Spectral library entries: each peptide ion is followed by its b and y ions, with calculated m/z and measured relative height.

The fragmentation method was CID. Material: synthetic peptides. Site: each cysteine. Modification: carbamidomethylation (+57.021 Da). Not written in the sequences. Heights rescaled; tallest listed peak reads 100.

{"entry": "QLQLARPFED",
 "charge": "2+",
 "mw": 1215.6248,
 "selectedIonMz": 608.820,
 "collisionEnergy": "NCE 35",
 "peaks": [[242.1499,4,"b2"],[263.0874,3,"y2"],[332.1585,1,"y5²⁺"],[355.7190,2,"b6²⁺"],[370.2085,5,"b3"],[404.2454,4,"b7²⁺"],[410.1558,4,"y3"],[424.2191,4,"y7²⁺"],[477.7796,8,"b8²⁺"],[483.2926,4,"b4"],[488.2484,5,"y8²⁺"],[507.2086,47,"y4"],[542.3009,100,"b9²⁺"],[544.7904,9,"y9²⁺"],[554.3297,12,"b5"],[663.3097,37,"y5"],[710.4308,22,"b6"],[734.3468,30,"y6"],[807.4835,3,"b7"],[847.4308,17,"y7"],[954.5519,7,"b8"],[975.4894,11,"y8"],[1083.5946,3,"b9"],[1088.5735,1,"y9"]]}

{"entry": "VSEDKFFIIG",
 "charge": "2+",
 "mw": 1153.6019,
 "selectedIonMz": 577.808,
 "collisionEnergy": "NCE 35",
 "peaks": [[187.1077,2,"b2"],[189.1234,10,"y2"],[302.2074,3,"y3"],[431.1772,3,"b4"],[449.2758,2,"y4"],[483.7502,19,"b8²⁺"],[484.7580,7,"y8²⁺"],[528.2740,3,"y9²⁺"],[540.2922,76,"b9²⁺"],[559.2722,13,"b5"],[596.3442,1,"y5"],[706.3406,4,"b6"],[724.4392,1,"y6"],[839.4662,4,"y7"],[853.4091,9,"b7"],[966.4931,100,"b8"],[968.5088,14,"y8"],[1055.5408,2,"y9"]]}

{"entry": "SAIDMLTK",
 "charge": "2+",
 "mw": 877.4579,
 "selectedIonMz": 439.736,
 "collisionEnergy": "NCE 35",
 "peaks": [[147.1128,2,"y1"],[159.0764,22,"b2"],[248.1605,4,"y2"],[272.1605,8,"b3"],[361.2445,20,"y3"],[387.1874,2,"b4"],[396.2202,1,"y7²⁺"],[492.2850,3,"y4"],[518.2279,1,"b5"],[607.3120,40,"y5"],[631.3120,3,"b6"],[720.3961,100,"y6"],[732.3597,4,"b7"],[791.4332,2,"y7"]]}

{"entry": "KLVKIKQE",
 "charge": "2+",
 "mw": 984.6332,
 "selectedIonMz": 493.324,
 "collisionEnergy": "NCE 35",
 "peaks": [[148.0604,2,"y1"],[242.1863,14,"b2"],[259.1526,27,"y4²⁺"],[276.1190,19,"y2"],[291.7205,2,"b5²⁺"],[323.2001,7,"y5²⁺"],[341.2547,15,"b3"],[355.7680,13,"b6²⁺"],[372.7343,5,"y6²⁺"],[404.2140,93,"y3"],[419.7973,79,"b7²⁺"],[429.2764,77,"y7²⁺"],[469.3497,40,"b4"],[517.2980,42,"y4"],[582.4337,31,"b5"],[645.3930,44,"y5"],[710.5287,41,"b6"],[744.4614,100,"y6"],[857.5455,56,"y7"]]}

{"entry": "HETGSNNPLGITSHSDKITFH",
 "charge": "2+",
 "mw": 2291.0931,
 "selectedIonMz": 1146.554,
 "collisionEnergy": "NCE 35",
 "peaks": [[404.1928,6,"y3"],[517.2769,3,"y4"],[626.2529,4,"b6"],[645.3719,25,"y5"],[723.3420,4,"b14²⁺"],[740.2958,22,"b7"],[760.3988,3,"y6"],[766.8580,2,"b15²⁺"],[776.9095,2,"y14²⁺"],[824.3715,2,"b16²⁺"],[847.4308,7,"y7"],[888.4190,6,"b17²⁺"],[934.4685,4,"y17²⁺"],[944.9610,6,"b18²⁺"],[950.4326,18,"b9"],[984.4897,8,"y8"],[995.4849,13,"b19²⁺"],[1007.4541,4,"b10"],[1013.5031,31,"y19²⁺"],[1069.0190,100,"b20²⁺"],[1071.5217,18,"y9"],[1078.0244,59,"y20²⁺"],[1120.5382,36,"b11"],[1172.5695,18,"y10"],[1221.5858,13,"b12"],[1285.6536,6,"y11"],[1308.6179,5,"b13"],[1342.6750,14,"y12"],[1445.6768,5,"b14"],[1552.8118,20,"y14"],[1647.7357,24,"b16"],[1666.8547,2,"y15"],[1775.8307,7,"b17"],[1888.9148,3,"b18"],[1924.9512,1,"y18"]]}

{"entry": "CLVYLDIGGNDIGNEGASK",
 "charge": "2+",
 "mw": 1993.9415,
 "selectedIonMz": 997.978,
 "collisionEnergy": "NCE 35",
 "peaks": [[362.2034,8,"y4"],[373.1904,19,"b3"],[445.7143,3,"y9²⁺"],[491.2460,9,"y5"],[536.2537,8,"b4"],[559.7573,2,"y12²⁺"],[605.2889,8,"y6"],[649.3378,12,"b5"],[662.3104,47,"y7"],[673.8127,2,"y14²⁺"],[730.3548,1,"y15²⁺"],[764.3647,25,"b6"],[775.3945,17,"y8"],[811.8865,8,"y16²⁺"],[861.4207,9,"y17²⁺"],[877.4488,28,"b7"],[890.4214,12,"y9"],[917.9627,3,"y18²⁺"],[934.4703,17,"b8"],[1004.4644,2,"y10"],[1061.4858,32,"y11"],[1105.5347,5,"b10"],[1118.5072,100,"y12"],[1220.5616,9,"b11"],[1231.5913,27,"y13"],[1333.6456,18,"b12"],[1346.6183,41,"y14"],[1390.6671,2,"b13"],[1459.7023,19,"y15"],[1504.7101,3,"b14"],[1622.7656,17,"y16"],[1633.7527,5,"b15"],[1721.8341,3,"y17"],[1761.8113,3,"b17"],[1848.8433,1,"b18"]]}

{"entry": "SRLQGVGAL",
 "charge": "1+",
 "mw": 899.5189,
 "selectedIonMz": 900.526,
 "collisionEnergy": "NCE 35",
 "peaks": [[357.2245,19,"b3"],[416.2504,6,"y5"],[485.2831,27,"b4"],[542.3045,27,"b5"],[544.3090,13,"y6"],[641.3729,20,"b6"],[657.3930,16,"y7"],[698.3944,21,"b7"],[769.4315,100,"b8"],[813.4941,6,"y8"]]}

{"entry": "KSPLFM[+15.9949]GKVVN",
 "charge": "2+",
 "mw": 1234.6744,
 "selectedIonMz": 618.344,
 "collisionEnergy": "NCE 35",
 "peaks": [[216.1343,8,"b2"],[232.1292,8,"y2"],[331.1976,4,"y3"],[426.2711,12,"b4"],[453.2493,6,"b8²⁺"],[459.2926,2,"y4"],[462.2546,8,"y8²⁺"],[502.7835,33,"b9²⁺"],[510.7810,100,"y9²⁺"],[516.3140,14,"y5"],[552.3177,98,"b10²⁺"],[554.2970,47,"y10²⁺"],[573.3395,22,"b5"],[663.3494,12,"y6"],[720.3749,12,"b6"],[777.3964,6,"b7"],[810.4178,22,"y7"],[905.4913,18,"b8"],[923.5019,4,"y8"],[1004.5598,20,"b9"],[1020.5547,41,"y9"],[1103.6282,6,"b10"],[1107.5867,20,"y10"]]}

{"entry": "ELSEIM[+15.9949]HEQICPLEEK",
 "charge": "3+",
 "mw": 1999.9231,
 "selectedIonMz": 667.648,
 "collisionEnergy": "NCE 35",
 "peaks": [[243.1339,3,"b2"],[276.1554,8,"y2"],[308.1711,7,"y5²⁺"],[330.1660,4,"b3"],[388.1864,19,"y6²⁺"],[405.1980,5,"y3"],[428.6971,1,"b7²⁺"],[444.7284,15,"y7²⁺"],[459.2086,2,"b4"],[493.2184,7,"b8²⁺"],[508.7577,4,"y8²⁺"],[518.2820,3,"y4"],[557.2477,3,"b9²⁺"],[572.2926,6,"b5"],[573.2790,5,"y9²⁺"],[613.7897,9,"b10²⁺"],[615.3348,52,"y5"],[641.8085,18,"y10²⁺"],[693.8051,3,"b11²⁺"],[715.3262,100,"y11²⁺"],[719.3280,1,"b6"],[742.3314,2,"b12²⁺"],[771.8682,75,"y12²⁺"],[775.3655,54,"y6"],[798.8735,1,"b13²⁺"],[836.3895,24,"y13²⁺"],[856.3869,3,"b7"],[863.3948,5,"b14²⁺"],[879.9055,99,"y14²⁺"],[888.4495,18,"y7"],[927.9161,2,"b15²⁺"],[985.4295,2,"b8"],[1016.5081,3,"y8"]]}

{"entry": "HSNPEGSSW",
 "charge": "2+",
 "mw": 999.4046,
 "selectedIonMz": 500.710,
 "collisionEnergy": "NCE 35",
 "peaks": [[205.0972,50,"y1"],[292.1292,61,"y2"],[339.1411,12,"b3"],[379.1612,8,"y3"],[398.6646,8,"b8²⁺"],[436.1827,19,"y4"],[565.2253,27,"y5"],[622.2579,12,"b6"],[662.2780,16,"y6"],[709.2900,64,"b7"],[796.3220,100,"b8"]]}